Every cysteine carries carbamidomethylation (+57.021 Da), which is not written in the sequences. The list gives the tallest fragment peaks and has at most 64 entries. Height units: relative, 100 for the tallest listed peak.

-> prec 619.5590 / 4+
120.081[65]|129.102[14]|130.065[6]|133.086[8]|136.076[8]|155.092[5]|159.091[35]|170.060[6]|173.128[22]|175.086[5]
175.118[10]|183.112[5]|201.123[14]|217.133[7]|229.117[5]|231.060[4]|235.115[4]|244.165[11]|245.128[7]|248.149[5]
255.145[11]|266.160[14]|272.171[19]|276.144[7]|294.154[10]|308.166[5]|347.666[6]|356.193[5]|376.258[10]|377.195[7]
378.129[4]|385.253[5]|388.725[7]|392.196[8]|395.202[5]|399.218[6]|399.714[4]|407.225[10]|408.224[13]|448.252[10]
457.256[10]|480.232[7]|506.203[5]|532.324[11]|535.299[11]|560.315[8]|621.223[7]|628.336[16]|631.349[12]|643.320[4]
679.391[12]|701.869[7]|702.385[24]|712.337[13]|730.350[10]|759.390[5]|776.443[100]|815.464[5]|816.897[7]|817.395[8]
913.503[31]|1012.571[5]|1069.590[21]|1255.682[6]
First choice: HKEFTSIDDFWGVHPFFIPR
Estimated probability: 99%
Modified residues: none | Formula: C120H163N29O29 | Error: -4.1 ppm | Intensity explained: 75% | Bond coverage: 17 of 19 | Source protein: Midasin (Mdn1, A2ANY6) | Protein positions: 1689-1708 | Organism: Mus musculus | Order not fixed by the main ion series: H1-K2, F4-T5
Peak labels:
  120.081 immonium F
  159.091 immonium W
  173.128 internal-SI-28
  175.118 y1
  183.112 internal-SI-18
  201.123 internal-SI
  217.133 internal-PF-28
  229.117 internal-ID
  231.060 internal-DD
  245.128 internal-PF
  248.149 b2-18
  255.145 y2-17
  266.160 b2
  272.171 y2
  294.154 internal-GVH
  377.195 b3-18
  378.129 internal-DDF
  385.253 y3
  388.725 y6(2+)
  392.196 internal-PFF
  395.202 b3
  408.224 internal-FFI
  457.256 y7(2+)
  480.232 internal-WGVH
  506.203 internal-DFWG
  532.324 y4
  535.299 y9(2+)
  628.336 y10(2+)
  643.320 b5
  679.391 y5
  701.869 y11(2+)
  712.337 b6-18
  730.350 b6
  759.390 y12(2+)
  776.443 y6
  816.897 y13(2+)
  817.395 y13(2+) M+1
  913.503 y7
  1012.571 y8
  1069.590 y9
  1255.682 y10

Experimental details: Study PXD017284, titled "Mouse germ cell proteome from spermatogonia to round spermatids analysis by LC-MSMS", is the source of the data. The origin of the sample is Mus musculus. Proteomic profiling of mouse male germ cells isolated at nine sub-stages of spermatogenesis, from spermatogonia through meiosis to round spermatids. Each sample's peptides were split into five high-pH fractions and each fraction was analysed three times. Sample conditions: material: male germ cells; fraction: fraction 5. Enzymatic digestion was performed using trypsin. Run on Q Exactive HF, fragmented with HCD.